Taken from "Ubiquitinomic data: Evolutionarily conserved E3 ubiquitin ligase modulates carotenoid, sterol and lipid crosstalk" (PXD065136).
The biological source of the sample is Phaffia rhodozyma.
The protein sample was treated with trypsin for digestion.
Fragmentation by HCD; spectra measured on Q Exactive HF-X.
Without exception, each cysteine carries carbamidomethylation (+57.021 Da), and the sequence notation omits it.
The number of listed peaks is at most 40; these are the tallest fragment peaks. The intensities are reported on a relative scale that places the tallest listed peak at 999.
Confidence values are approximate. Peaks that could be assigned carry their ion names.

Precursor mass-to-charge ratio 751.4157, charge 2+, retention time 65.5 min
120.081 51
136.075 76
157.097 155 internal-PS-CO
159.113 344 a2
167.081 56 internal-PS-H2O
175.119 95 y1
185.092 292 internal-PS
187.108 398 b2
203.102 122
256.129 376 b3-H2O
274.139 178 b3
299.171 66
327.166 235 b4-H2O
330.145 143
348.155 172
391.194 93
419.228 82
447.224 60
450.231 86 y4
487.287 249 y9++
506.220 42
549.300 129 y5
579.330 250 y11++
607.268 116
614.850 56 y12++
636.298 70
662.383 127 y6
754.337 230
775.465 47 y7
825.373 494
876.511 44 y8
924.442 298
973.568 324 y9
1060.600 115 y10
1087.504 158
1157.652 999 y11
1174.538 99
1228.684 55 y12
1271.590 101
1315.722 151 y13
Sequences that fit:
1. SVSAPSPTLIVSTSR 99%
Modifications: none; Error: +1.4 ppm; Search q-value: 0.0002; Source protein: Phospholipase A2-activating protein (Contains WD40 repeats) (A0A0F7SR46); Location: 22-36; Protein's organism: Phaffia rhodozyma; Stretches of unproven order: S1-V2, S12-S14